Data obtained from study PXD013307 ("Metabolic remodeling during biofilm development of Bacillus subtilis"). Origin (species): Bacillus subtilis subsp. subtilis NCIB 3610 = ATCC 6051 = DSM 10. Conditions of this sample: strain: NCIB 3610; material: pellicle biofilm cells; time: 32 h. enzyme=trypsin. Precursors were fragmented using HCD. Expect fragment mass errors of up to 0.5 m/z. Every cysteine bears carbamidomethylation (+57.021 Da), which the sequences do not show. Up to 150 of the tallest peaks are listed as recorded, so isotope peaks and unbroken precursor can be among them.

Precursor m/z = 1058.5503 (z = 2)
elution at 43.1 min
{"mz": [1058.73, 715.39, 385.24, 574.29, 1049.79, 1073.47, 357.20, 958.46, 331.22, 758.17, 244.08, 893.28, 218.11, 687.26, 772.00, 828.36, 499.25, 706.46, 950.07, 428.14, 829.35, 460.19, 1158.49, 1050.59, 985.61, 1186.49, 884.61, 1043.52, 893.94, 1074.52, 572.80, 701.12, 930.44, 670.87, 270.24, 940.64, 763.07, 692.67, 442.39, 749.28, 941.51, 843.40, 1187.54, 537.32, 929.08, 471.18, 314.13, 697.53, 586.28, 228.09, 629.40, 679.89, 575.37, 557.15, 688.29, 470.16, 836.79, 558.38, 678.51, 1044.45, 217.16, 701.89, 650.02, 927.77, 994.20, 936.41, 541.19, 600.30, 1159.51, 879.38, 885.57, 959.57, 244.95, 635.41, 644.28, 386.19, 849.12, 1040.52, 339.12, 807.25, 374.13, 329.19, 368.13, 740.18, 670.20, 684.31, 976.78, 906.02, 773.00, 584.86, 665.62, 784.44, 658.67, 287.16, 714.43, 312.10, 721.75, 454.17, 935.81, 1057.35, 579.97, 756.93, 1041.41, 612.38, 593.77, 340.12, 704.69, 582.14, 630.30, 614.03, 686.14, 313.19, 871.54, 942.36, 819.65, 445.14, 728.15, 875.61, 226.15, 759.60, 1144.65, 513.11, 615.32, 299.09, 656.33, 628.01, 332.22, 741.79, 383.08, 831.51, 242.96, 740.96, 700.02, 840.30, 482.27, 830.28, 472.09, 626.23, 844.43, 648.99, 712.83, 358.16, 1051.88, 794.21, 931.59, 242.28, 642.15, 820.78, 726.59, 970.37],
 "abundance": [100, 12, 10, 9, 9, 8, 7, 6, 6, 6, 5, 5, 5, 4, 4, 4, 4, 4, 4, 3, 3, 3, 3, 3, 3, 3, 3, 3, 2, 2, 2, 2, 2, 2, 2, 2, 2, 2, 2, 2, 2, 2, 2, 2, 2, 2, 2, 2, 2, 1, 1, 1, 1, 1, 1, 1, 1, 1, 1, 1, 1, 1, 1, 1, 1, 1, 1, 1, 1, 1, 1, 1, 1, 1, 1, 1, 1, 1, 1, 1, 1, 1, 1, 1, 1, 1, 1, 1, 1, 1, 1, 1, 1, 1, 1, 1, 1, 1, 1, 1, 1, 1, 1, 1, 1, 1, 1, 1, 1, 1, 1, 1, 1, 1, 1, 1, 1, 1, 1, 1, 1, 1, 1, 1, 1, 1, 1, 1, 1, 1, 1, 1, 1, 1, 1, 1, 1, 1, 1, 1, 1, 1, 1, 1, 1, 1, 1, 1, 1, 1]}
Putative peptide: RIDNSEKDDITAAINELAK
Confidence in the match: 0.99
Chemical formula: C88H150N26O34
Calculated mass: 2115.0808 Da
Matched intensity: 31%
Bonds covered: 14 of 18
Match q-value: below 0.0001
From protein: Spore germination protein GerM (gerM, P39072)
Protein positions: 246-264
Taxon: Bacillus subtilis
Measured neutral mass: 2115.086 Da
Order not shown by the fragments: R1-I2, T11-A13, A18-K19
Peaks accounted for: 218.11 = y2, 331.22 = y3, 460.19 = y4, 574.29 = y5, 687.26 = y6, 1043.52 = y10, 270.24 = b2, 385.24 = b3, 499.25 = b4, 586.28 = b5, 715.39 = b6, 843.40 = b7, 958.46 = b8, 1073.47 = b9, 1186.49 = b10, 772.00 = b14 2+, 368.13 = b3-NH3, 482.27 = b4-NH3, 357.20 = a3, 471.18 = a4, 1049.79 = prec-H2O 2+, 386.19 = b3 iso1, 575.37 = y5 iso1, 688.29 = y6 iso1, 844.43 = b7 iso1, 959.57 = b8 iso1, 1044.45 = y10 iso1, 1074.52 = b9 iso1, 1187.54 = b10 iso1